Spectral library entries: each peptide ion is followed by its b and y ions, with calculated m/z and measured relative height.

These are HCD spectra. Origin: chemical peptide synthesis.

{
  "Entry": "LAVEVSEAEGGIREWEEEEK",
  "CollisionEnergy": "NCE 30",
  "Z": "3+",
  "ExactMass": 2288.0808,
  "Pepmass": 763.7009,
  "peaks": [[147.113, 0.12, "y1"], [185.128, 0.56, "b2"], [276.155, 0.11, "y2"], [284.197, 0.16, "b3"], [405.198, 0.05, "y3"], [413.239, 0.22, "b4"], [512.308, 0.04, "b5"], [534.241, 0.06, "y4"], [599.340, 0.02, "b6"], [663.283, 0.02, "y5"], [681.320, 0.08, "y11^2+"], [728.383, 0.03, "b7"], [745.842, 0.09, "y12^2+"], [781.360, 0.21, "y13^2+"], [845.881, 0.18, "y14^2+"], [889.397, 1.00, "y15^2+"], [938.932, 0.80, "y16^2+"], [1003.453, 0.75, "y17^2+"], [1052.987, 0.42, "y18^2+"], [1088.506, 0.20, "y19^2+"], [1134.506, 0.03, "y8"], [1361.633, 0.06, "y11"], [1490.676, 0.02, "y12"]]
}

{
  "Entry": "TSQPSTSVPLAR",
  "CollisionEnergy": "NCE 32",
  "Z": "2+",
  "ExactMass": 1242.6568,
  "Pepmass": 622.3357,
  "peaks": [[175.119, 0.03, "y1"], [189.087, 0.03, "b2"], [317.146, 0.02, "b3"], [456.293, 0.23, "y4"], [464.267, 0.13, "y9^2+"], [555.361, 0.05, "y5"], [642.393, 0.09, "y6"], [743.441, 0.08, "y7"], [830.473, 0.11, "y8"], [927.526, 1.00, "y9"], [1055.584, 0.02, "y10"]]
}

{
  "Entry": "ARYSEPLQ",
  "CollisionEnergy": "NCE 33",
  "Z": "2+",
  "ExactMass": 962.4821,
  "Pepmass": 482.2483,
  "peaks": [[147.076, 0.92, "y1"], [228.146, 0.05, "b2"], [260.160, 0.08, "y2"], [304.145, 0.03, "b5^2+"], [352.672, 0.13, "b6^2+"], [357.213, 0.07, "y3"], [391.209, 0.06, "b3"], [478.241, 0.10, "b4"], [607.283, 1.00, "b5"], [704.336, 0.17, "b6"], [817.420, 0.51, "b7"]]
}

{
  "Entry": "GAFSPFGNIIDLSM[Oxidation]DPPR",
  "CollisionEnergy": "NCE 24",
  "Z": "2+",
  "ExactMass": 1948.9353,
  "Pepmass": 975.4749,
  "peaks": [[129.066, 0.01, "b2"], [175.119, 0.03, "y1"], [272.172, 0.03, "y2"], [276.134, 0.15, "b3"], [363.166, 0.24, "b4"], [369.224, 0.93, "y3"], [460.219, 0.05, "b5"], [484.251, 0.06, "y4"], [607.287, 0.08, "b6"], [631.287, 0.06, "y5"], [664.309, 0.05, "b7"], [718.319, 0.26, "y6"], [745.869, 0.01, "y13^2+"], [778.352, 0.05, "b8"], [794.395, 1.00, "y14^2+"], [831.403, 0.15, "y7"], [837.911, 0.36, "y15^2+"], [891.436, 0.16, "b9"], [911.446, 0.07, "y16^2+"], [946.430, 0.32, "y8"], [1004.520, 0.10, "b10"], [1059.514, 0.41, "y9"], [1119.547, 0.04, "b11"], [1172.598, 0.12, "y10"], [1232.631, 0.06, "b12"], [1286.641, 0.08, "y11"], [1319.663, 0.01, "b13"], [1343.662, 0.16, "y12"], [1490.731, 0.05, "y13"], [1581.725, 0.11, "b15"], [1587.784, 0.24, "y14"], [1674.816, 0.03, "y15"]]
}

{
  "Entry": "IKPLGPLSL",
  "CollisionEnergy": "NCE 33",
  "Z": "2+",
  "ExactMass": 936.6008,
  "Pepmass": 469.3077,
  "peaks": [[132.102, 0.61, "y1"], [219.134, 1.00, "y2"], [242.186, 0.26, "b2"], [303.702, 0.11, "b6^2+"], [332.218, 0.02, "y3"], [339.239, 0.08, "b3"], [360.244, 0.02, "b7^2+"], [403.760, 0.02, "b8^2+"], [429.271, 0.19, "y4"], [452.323, 0.02, "b4"], [486.292, 0.29, "y5"], [509.345, 0.16, "b5"], [599.376, 0.05, "y6"], [606.397, 0.23, "b6"], [696.429, 0.65, "y7"], [719.481, 0.16, "b7"], [806.513, 0.15, "b8"], [824.524, 0.32, "y8"]]
}

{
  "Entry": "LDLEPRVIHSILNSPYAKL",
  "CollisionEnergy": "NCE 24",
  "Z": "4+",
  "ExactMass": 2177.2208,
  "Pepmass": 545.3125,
  "peaks": [[132.102, 0.11, "y1"], [229.118, 0.25, "b2"], [260.197, 0.07, "y2"], [296.179, 0.45, "y5^2+"], [331.234, 0.07, "y3"], [339.695, 0.13, "y6^2+"], [342.202, 0.04, "b3"], [387.552, 0.04, "b10^3+"], [425.247, 0.09, "b11^3+"], [453.258, 0.02, "y8^2+"], [462.942, 0.07, "b12^3+"], [471.245, 0.05, "b4"], [494.297, 0.15, "y4"], [500.956, 0.20, "b13^3+"], [529.967, 0.16, "b14^3+"], [537.309, 0.07, "b9^2+"], [570.002, 0.24, "y15^3+"], [580.825, 0.20, "b10^2+"], [591.350, 0.55, "y5"], [613.016, 0.07, "y16^3+"], [637.367, 0.20, "b11^2+"], [650.711, 0.76, "y17^3+"], [678.382, 0.15, "y6"], [683.049, 0.15, "b18^3+"], [689.053, 1.00, "y18^3+"], [693.909, 0.22, "b12^2+"], [750.930, 0.44, "b13^2+"], [792.425, 0.15, "y7"], [794.446, 0.27, "b14^2+"], [854.499, 0.02, "y15^2+"], [905.509, 0.11, "y8"], [924.504, 0.04, "b16^2+"]]
}

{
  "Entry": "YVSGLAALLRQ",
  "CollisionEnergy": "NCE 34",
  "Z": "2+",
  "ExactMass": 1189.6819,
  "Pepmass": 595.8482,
  "peaks": [[147.076, 0.03, "y1"], [263.139, 0.34, "b2"], [303.178, 0.08, "y2"], [350.171, 0.05, "b3"], [407.193, 0.03, "b4"], [416.262, 0.11, "y3"], [520.277, 0.02, "b5"], [529.346, 0.12, "y4"], [600.383, 0.27, "y5"], [671.420, 0.42, "y6"], [784.504, 0.07, "y7"], [841.525, 0.16, "y8"], [928.557, 1.00, "y9"], [1027.626, 0.05, "y10"]]
}

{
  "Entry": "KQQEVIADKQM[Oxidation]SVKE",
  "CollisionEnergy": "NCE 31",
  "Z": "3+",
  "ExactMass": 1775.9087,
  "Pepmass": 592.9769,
  "peaks": [[148.060, 0.44, "y1"], [257.161, 0.11, "b2"], [276.155, 1.00, "y2"], [433.226, 0.33, "y7^2+"], [462.256, 0.11, "y4"], [490.740, 0.11, "y8^2+"], [514.262, 0.33, "b4"], [526.258, 0.22, "y9^2+"], [582.800, 0.22, "y10^2+"], [584.820, 0.11, "b10^2+"], [609.291, 0.22, "y5"], [613.330, 0.78, "b5"], [658.337, 0.11, "b11^2+"], [696.856, 0.22, "y12^2+"], [701.853, 0.22, "b12^2+"], [726.414, 0.56, "b6"], [751.388, 0.56, "b13^2+"], [760.885, 0.44, "y13^2+"], [797.452, 0.22, "b7"], [815.435, 0.22, "b14^2+"], [824.914, 0.44, "y14^2+"], [912.479, 0.33, "b8"], [980.472, 0.11, "y8"], [1051.509, 0.22, "y9"]]
}

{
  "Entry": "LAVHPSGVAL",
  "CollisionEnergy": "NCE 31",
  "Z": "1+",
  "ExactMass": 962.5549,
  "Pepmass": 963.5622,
  "peaks": [[185.128, 0.04, "b2"], [203.139, 0.05, "y2"], [284.197, 0.04, "b3"], [421.256, 1.00, "b4"], [518.309, 0.08, "b5"], [543.314, 0.79, "y6"], [605.341, 0.07, "b6"], [662.362, 0.43, "b7"], [680.373, 0.31, "y7"], [761.430, 0.38, "b8"], [779.441, 0.10, "y8"], [832.468, 0.23, "b9"], [850.478, 0.09, "y9"]]
}

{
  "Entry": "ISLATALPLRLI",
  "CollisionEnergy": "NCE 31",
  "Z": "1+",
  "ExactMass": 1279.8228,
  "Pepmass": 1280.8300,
  "peaks": [[557.329, 0.47, "b6"], [611.424, 0.27, "y5"], [724.508, 0.11, "y6"], [795.545, 0.11, "y7"], [896.593, 0.08, "y8"], [1036.651, 0.45, "b10"], [1149.735, 0.24, "b11"], [1167.746, 1.00, "y11"]]
}